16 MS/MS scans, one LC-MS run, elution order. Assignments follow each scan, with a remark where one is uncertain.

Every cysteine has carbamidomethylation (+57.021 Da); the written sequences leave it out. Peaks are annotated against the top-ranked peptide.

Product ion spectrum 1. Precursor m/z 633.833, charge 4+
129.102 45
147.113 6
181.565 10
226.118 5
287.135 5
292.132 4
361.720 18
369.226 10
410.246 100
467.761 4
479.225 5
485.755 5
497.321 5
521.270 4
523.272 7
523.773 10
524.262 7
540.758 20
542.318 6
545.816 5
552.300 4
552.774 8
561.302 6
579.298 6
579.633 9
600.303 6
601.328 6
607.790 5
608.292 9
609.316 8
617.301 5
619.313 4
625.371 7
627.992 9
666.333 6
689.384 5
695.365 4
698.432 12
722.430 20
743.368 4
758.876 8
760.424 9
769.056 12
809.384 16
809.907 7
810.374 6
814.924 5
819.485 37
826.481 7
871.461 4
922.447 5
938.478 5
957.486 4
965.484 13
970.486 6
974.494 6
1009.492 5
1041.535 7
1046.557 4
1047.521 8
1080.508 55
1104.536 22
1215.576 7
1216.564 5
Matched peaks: {"y1-H2O": 129.102, "y1": 147.113, "y4": 479.225, "y9^2+": 524.262, "y10^2+": 552.774, "b12^2+": 601.328, "y11-H2O^2+": 607.790, "y11-NH3^2+": 608.292, "y12^2+": 666.333, "y14^2+": 758.876, "y22^3+": 769.056, "y15^2+": 809.384, "y9": 1047.521, "y10": 1104.536, "y11-NH3": 1215.576}
Rank 1: VKNTSKGTVTGQVQGPEDKVNSMK
Reliability: 0.90
Next best: nothing close
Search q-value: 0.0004; Source protein: Acylphosphatase-2 (ACYP2, P14621); Protein's organism: Homo sapiens; Order not fixed by the main ion series: V1-K2, N3-V9, G11-Q12, V13-Q14, P16-V20, N21-M23

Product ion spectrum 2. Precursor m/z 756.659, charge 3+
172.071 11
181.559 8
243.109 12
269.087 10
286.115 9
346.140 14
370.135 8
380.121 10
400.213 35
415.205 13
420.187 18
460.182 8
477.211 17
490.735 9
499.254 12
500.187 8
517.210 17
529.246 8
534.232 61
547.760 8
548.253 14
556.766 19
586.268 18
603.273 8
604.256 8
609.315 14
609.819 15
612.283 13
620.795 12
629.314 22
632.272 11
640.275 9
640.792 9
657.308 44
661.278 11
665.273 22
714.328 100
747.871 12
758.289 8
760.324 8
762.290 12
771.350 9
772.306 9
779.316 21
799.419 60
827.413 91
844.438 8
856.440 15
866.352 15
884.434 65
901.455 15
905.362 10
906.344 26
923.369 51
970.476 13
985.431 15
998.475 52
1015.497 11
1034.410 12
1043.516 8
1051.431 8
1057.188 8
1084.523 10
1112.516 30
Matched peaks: {"b2": 172.071, "int. NQ": 243.109, "int. GNN": 286.115, "b4": 415.205, "b12-H2O^2+": 490.735, "b6": 529.246, "b13-H2O^2+": 547.760, "b13-NH3^2+": 548.253, "b13^2+": 556.766, "b7": 586.268, "b14-NH3^2+": 612.283, "b14^2+": 620.795, "a8": 629.314, "b8-NH3": 640.275, "b15-NH3^2+": 640.792, "b8": 657.308, "b9": 714.328, "a10": 799.419, "b10": 827.413, "a11": 856.440, "b11": 884.434, "a12": 970.476, "b12": 998.475, "a13": 1084.523, "b13": 1112.516}
Rank 1: GNSRGGGAGLGNNQGSNMGGGMNFG
Reliability: 0.90
Next best: nothing close
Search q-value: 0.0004; Source protein: TAR DNA-binding protein 43 (TARDBP, Q13148); Protein's organism: Homo sapiens; Order not fixed by the main ion series: G1-N2, S3-R4, G15-G25

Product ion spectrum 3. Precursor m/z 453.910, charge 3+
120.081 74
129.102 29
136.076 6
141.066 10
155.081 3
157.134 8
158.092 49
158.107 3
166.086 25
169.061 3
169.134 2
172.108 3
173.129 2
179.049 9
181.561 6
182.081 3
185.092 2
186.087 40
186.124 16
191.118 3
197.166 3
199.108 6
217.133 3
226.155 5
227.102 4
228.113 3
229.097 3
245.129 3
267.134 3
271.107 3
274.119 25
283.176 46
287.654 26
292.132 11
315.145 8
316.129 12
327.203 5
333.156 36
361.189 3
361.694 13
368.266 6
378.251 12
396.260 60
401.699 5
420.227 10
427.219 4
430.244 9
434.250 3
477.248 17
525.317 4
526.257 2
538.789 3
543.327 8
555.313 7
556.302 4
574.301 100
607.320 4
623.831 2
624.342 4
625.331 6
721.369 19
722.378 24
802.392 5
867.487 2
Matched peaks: {"immonium F": 120.081, "y1": 166.086, "b2": 226.155, "y2": 267.134, "b3": 327.203, "b8^2+": 434.250, "b10-NH3^2+": 538.789, "b5": 555.313, "b8": 867.487}
Rank 1: KPTLDKPSPETF
Reliability: 0.90
Next best: nothing close
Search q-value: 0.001; Source protein: Very-long-chain 3-oxoacyl-CoA reductase (HSD17B12, Q53GQ0); Protein's organism: Homo sapiens; Order not fixed by the main ion series: K1-P2, L4-D5, K6-S8, P9-E10

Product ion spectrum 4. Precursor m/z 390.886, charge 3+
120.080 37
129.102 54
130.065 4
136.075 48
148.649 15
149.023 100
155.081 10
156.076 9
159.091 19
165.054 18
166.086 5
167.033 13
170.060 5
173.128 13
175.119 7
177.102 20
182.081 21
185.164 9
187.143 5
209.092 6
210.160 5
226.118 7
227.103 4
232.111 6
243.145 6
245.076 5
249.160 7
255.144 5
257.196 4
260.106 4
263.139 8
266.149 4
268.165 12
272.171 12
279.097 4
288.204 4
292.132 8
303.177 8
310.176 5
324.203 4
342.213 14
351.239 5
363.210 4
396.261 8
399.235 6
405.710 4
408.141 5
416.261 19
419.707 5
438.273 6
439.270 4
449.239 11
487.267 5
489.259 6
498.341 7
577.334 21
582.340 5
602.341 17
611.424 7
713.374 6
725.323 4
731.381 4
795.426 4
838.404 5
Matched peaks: {"immonium W": 159.091, "b2-NH3": 226.118, "b2": 243.145, "y2": 288.204, "b3-H2O": 324.203, "b3": 342.213, "y3-NH3": 399.235, "y3": 416.261, "b4": 439.270, "y4": 602.341, "y5-H2O": 713.374, "y5": 731.381}
Rank 1: NKVPEWQRL with an M+1 precursor
Reliability: 0.99
Next best: nothing close
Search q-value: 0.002; Source protein: DnaJ homolog subfamily C member 13 (DNAJC13, O75165); Protein's organism: Homo sapiens; Order not fixed by the main ion series: N1-K2, R8-L9

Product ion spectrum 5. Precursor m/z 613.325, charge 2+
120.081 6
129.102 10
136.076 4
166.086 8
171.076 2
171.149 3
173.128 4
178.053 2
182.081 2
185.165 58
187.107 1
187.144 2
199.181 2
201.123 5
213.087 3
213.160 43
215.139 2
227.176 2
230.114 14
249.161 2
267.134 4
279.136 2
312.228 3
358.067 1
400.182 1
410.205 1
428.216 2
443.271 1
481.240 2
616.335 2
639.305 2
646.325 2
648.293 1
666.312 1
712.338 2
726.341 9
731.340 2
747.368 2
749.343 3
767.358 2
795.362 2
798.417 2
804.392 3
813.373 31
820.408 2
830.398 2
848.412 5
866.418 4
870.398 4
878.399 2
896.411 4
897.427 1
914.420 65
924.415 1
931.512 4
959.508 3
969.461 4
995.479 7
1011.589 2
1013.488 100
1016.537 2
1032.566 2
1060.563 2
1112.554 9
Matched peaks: {"immonium F": 120.081, "y1": 166.086, "int. VT-CO": 173.128, "a2": 185.165, "int. VT": 201.123, "b2": 213.160, "y2": 267.134, "b3": 312.228, "y5": 639.305, "y6": 726.341, "y7-H2O": 795.362, "y7": 813.373, "y8-H2O": 896.411, "y8": 914.420, "b9": 959.508, "y9-H2O": 995.479, "y9": 1013.488, "a10": 1032.566, "b10": 1060.563, "y10": 1112.554}
Rank 1: LVVTSSRDTTF
Reliability: 0.99
Next best: nothing close
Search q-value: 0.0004; Source protein: WD repeat-containing protein 37 (WDR37, Q9Y2I8); Protein's organism: Homo sapiens; Order not fixed by the main ion series: R7-T9

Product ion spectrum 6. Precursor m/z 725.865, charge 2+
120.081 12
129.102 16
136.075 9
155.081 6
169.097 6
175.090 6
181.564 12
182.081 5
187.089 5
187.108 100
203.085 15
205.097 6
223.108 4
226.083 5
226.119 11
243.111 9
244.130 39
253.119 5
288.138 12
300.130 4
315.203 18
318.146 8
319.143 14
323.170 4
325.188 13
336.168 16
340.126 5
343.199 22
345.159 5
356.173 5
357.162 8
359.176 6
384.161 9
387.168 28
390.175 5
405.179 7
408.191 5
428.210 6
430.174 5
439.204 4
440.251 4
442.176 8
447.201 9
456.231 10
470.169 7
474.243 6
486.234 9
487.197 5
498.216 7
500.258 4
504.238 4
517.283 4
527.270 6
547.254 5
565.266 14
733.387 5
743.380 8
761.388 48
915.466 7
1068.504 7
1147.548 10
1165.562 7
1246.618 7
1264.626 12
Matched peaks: {"immonium Y": 136.075, "y2-H2O": 169.097, "y2": 187.108, "b2-H2O": 203.085, "int. PGY": 318.146, "int. PGYS": 405.179, "int. KDPV": 440.251, "b5-H2O": 547.254, "b5": 565.266, "b7-H2O": 743.380, "b7": 761.388, "b9": 915.466, "b11-H2O": 1147.548, "b11": 1165.562, "b12-H2O": 1246.618, "b12": 1264.626}
Rank 1: YGTKDPVPGYSVPA
Reliability: 0.90
Next best: nothing close
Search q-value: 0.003; Source protein: Nicotinamide phosphoribosyltransferase (NAMPT, P43490); Protein's organism: Homo sapiens; Order not fixed by the main ion series: Y1-D5, P6-V7, P8-G9, Y10-S11, P13-A14

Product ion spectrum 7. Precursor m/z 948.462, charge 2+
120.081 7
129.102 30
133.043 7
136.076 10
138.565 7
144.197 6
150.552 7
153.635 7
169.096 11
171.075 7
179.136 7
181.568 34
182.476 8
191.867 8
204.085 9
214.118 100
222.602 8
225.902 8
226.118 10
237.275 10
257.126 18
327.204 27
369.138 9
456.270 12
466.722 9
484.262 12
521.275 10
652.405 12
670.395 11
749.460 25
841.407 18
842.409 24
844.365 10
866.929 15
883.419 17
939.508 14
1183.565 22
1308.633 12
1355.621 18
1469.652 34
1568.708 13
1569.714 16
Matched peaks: {"immonium Y": 136.076, "b2": 214.118, "b3": 327.204, "y7": 841.407, "y7 isotope": 842.409, "b9": 939.508, "y10": 1183.565, "y12": 1355.621, "y13": 1469.652, "y14": 1568.708, "y14 isotope": 1569.714}
Rank 1: VNIVNGDVQDSTRSDLY with an M+1 precursor
Reliability: 0.90
Next best: nothing close
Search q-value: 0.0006; Source protein: Transforming growth factor-beta receptor-associated protein 1 (TGFBRAP1, Q8WUH2); Protein's organism: Homo sapiens; Order not fixed by the main ion series: V1-N2, G6-D7, V8-Q9, S11-Y17

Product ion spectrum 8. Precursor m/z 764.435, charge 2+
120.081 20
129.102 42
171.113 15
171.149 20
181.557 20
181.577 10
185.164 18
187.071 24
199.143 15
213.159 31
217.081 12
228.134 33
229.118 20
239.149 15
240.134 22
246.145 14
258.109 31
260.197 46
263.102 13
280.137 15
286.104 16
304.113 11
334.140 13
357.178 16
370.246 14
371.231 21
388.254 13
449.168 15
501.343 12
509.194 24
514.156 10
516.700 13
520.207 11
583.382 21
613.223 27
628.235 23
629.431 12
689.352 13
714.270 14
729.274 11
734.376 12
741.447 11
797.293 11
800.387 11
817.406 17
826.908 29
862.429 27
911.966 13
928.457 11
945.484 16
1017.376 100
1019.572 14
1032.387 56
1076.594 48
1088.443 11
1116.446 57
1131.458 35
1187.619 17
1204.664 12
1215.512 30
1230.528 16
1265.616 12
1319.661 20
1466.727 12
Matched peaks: {"a2": 185.164, "b2": 213.159, "y2-H2O": 228.134, "y2-NH3": 229.118, "y2": 246.145, "y3-H2O": 357.178, "b7-H2O^2+": 388.254, "b5": 583.382, "y9-NH3": 928.457, "y9": 945.484}
Rank 1: IVLKEPISVSSEQV
Reliability: 0.60
Next best: nothing close

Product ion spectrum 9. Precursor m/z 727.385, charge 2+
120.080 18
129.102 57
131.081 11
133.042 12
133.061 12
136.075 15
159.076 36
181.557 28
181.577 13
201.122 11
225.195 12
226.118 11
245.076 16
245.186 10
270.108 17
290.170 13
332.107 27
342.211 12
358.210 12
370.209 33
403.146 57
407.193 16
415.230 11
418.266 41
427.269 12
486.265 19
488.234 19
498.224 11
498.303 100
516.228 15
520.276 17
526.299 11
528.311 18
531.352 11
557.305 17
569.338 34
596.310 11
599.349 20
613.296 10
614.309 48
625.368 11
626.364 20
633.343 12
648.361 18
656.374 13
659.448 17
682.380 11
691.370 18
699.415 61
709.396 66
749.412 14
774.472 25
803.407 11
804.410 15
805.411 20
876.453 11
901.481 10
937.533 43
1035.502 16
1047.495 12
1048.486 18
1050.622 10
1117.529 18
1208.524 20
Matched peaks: {"a2": 131.081, "immonium Y": 136.075, "b2": 159.076, "b3-H2O": 270.108, "y3": 290.170, "int. SED": 332.107, "b4": 403.146, "int. YDK": 407.193, "y4": 418.266, "a5": 488.234, "b5-H2O": 498.224, "b5": 516.228, "int. IYDK": 520.276, "y5": 531.352, "y6": 659.448, "y12^2+": 691.370, "y7": 774.472, "y8": 937.533, "b9": 1035.502, "y9": 1050.622}
Rank 1: ASEDIYDKIKTGL with an M+1 precursor
Reliability: 0.99
Next best: nothing close
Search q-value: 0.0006; Source protein: Very-long-chain 3-oxoacyl-CoA reductase (HSD17B12, Q53GQ0); Protein's organism: Homo sapiens; Order not fixed by the main ion series: E3-D4, T11-L13

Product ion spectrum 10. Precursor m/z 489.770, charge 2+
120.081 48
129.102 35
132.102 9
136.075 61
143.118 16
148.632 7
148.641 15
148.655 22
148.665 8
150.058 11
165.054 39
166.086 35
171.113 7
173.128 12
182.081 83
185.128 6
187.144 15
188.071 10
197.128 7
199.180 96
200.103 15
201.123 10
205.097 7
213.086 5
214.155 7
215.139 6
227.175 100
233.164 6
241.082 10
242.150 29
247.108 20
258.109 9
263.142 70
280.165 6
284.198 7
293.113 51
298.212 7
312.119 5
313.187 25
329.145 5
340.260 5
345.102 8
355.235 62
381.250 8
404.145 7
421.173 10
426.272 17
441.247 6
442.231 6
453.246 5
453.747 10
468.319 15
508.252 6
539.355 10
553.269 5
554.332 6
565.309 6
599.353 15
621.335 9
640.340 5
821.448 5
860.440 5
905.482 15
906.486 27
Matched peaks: {"immonium Y": 136.075, "y1": 182.081, "int. LA": 185.128, "a2": 199.180, "int. AQ": 200.103, "int. LQ-CO": 214.155, "b2": 227.175, "int. LQ": 242.150, "int. QE": 258.109, "y2-H2O": 293.113, "int. QLA": 313.187, "int. AQE": 329.145, "b3": 355.235, "y3-H2O": 421.173, "int. LQLA": 426.272, "int. QLAQ": 441.247, "int. LAQE": 442.231, "b4": 468.319, "b5": 539.355}
Rank 1: ILQLAQEY with an M+1 precursor
Reliability: 0.99
Next best: nothing close
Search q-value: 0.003; Source protein: E3 ubiquitin-protein ligase UBR4 (UBR4, Q5T4S7); Protein's organism: Homo sapiens; Order not fixed by the main ion series: Q6-E7

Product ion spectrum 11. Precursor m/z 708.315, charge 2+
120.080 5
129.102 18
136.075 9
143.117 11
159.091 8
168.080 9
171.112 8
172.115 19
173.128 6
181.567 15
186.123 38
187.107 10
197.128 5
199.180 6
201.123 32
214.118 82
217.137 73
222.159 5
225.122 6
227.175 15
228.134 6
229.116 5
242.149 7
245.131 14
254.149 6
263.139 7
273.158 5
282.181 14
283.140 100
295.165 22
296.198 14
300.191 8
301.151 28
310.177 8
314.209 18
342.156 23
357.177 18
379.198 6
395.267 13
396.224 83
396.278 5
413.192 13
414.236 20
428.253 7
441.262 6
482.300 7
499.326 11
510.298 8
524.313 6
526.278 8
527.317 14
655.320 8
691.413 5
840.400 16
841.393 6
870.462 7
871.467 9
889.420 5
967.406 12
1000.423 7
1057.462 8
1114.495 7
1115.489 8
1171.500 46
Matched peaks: {"immonium W": 159.091, "a2": 217.137, "int. LGG": 228.134, "b2": 245.131, "y2": 342.156, "y3": 413.192, "y4": 526.278, "y5": 655.320, "y7": 840.400, "y8": 1000.423, "y9": 1057.462, "y10": 1114.495, "y10 isotope": 1115.489, "y11": 1171.500}
Rank 1: MLGGGCGQELAHW
Reliability: 0.99
Next best: nothing close
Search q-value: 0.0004; Source protein: Sarcosine dehydrogenase, mitochondrial (SARDH, Q9UL12); Protein's organism: Homo sapiens; Order not fixed by the main ion series: M1-L2, G7-Q8, H12-W13

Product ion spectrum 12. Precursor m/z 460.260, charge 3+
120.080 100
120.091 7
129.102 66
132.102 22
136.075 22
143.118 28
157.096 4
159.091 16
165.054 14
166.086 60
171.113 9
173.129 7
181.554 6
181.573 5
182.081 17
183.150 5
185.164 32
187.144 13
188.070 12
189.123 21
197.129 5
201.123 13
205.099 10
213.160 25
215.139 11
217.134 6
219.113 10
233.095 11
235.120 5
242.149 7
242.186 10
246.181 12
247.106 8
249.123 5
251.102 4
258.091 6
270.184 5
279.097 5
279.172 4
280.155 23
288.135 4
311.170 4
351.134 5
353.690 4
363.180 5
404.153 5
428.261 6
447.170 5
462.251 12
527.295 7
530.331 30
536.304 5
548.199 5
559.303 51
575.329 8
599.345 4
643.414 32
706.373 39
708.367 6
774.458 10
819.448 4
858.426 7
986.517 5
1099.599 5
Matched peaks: {"immonium F": 120.080, "y1": 166.086, "b2": 242.186, "y2": 279.172, "b5": 599.345, "b10": 1099.599}
Rank 1: IKLEDKVSGELF with an M+1 precursor
Reliability: 0.75
Next best: nothing close

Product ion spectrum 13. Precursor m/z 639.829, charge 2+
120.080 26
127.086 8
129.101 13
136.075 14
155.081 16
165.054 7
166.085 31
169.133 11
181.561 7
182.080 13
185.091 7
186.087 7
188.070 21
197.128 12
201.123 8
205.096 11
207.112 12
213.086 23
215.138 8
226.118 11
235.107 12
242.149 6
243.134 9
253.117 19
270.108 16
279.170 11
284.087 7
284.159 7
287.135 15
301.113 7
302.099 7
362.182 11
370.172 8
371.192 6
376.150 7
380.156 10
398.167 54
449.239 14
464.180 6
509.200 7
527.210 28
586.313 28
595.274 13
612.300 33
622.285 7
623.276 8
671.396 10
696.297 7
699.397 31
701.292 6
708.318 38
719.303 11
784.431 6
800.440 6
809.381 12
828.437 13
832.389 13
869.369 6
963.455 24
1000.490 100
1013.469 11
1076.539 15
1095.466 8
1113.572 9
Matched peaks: {"immonium F": 120.080, "y1": 166.085, "int. GAL": 242.149, "y2": 279.170, "int. EGD-H2O": 284.087, "int. EGD": 302.099, "int. GALE": 371.192, "b6": 586.313, "b7": 699.397, "a8": 800.440, "b8": 828.437, "b10": 1000.490, "b11": 1113.572}
Rank 1: RVMAGALEGDIF
Reliability: 0.45
Next best: RVMAGALEGDLF [0.45]
These differ only by I and L, which have the same mass.

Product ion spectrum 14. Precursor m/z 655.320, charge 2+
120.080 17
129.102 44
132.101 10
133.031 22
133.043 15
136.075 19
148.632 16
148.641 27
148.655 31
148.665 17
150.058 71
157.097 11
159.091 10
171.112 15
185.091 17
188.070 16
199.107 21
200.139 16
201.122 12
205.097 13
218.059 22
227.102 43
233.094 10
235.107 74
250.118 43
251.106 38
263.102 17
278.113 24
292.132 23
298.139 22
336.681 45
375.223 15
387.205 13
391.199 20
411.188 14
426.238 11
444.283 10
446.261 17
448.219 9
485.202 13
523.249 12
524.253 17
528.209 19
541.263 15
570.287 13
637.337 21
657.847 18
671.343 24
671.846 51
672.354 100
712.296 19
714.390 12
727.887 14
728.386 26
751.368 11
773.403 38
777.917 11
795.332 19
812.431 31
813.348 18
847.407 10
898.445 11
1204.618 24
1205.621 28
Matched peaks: {"y1": 132.101, "immonium C(cam)": 133.043, "immonium Y": 136.075, "a2": 250.118, "b2": 278.113, "y2": 292.132, "b3": 391.199, "b4": 448.219, "b8": 847.407}
Rank 1: NYIGLDGNIGCL with an M+1 precursor
Reliability: 0.80
Next best: nothing close

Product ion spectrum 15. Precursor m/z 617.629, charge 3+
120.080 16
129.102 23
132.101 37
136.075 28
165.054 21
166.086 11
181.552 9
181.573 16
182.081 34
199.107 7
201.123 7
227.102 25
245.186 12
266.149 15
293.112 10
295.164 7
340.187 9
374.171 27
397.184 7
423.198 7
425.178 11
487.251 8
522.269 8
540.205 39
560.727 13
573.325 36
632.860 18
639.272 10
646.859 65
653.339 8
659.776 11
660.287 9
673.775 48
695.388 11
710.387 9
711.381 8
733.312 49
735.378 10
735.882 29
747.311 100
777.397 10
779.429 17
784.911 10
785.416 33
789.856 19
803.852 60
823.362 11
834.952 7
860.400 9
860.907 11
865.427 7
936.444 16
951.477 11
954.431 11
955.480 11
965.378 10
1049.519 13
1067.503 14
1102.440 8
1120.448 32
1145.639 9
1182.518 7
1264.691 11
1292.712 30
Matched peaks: {"immonium F": 120.080, "y1": 132.101, "y2": 245.186, "int. PEF": 374.171, "a4": 397.184, "b4": 425.178, "b5": 540.205, "b10^2+": 560.727, "b12^2+": 673.775, "b13^2+": 747.311, "b14^2+": 803.852, "b15^2+": 860.400, "b15^2+ isotope": 860.907, "b9-H2O": 965.378, "b10-H2O": 1102.440, "b10": 1120.448}
Rank 1: SEAHDPNMTHPEFLIL
Reliability: 0.90
Next best: nothing close
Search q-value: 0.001; Source protein: Glycogenin-1 (GYG1, P46976); Protein's organism: Homo sapiens; Order not fixed by the main ion series: S1-H4, P6-H10, P11-E12

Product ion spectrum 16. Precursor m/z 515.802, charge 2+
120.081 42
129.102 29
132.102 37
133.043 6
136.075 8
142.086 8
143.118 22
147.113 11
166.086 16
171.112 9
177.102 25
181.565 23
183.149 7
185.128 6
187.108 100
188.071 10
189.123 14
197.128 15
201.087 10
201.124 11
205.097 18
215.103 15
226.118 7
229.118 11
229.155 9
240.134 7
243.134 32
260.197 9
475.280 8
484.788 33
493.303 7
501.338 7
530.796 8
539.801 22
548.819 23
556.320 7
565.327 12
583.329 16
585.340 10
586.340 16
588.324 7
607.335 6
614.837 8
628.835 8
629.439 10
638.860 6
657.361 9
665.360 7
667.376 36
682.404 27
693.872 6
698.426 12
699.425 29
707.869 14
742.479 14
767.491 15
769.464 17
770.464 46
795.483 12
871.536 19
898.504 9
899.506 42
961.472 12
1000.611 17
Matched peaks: {"y1": 132.102, "b2": 187.108, "y2-H2O": 243.134, "b5": 585.340, "b5 isotope": 586.340, "b6": 698.426, "b6 isotope": 699.425, "b7": 769.464, "b7 isotope": 770.464, "b8": 898.504, "b8 isotope": 899.506}
Rank 1: SVREILAEL with an M+1 precursor
Reliability: 0.98
Next best: nothing close
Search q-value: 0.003; Source protein: Pyruvate dehydrogenase E1 component subunit alpha, somatic form, mitochondrial (PDHA1, P08559); Protein's organism: Homo sapiens; Order not fixed by the main ion series: S1-V2, R3-I5

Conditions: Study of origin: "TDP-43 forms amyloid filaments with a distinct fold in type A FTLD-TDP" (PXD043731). Species sampled: Homo sapiens. Cleaved with chymotrypsin. Acquisition details: instrument Orbitrap Eclipse, fragmentation HCD.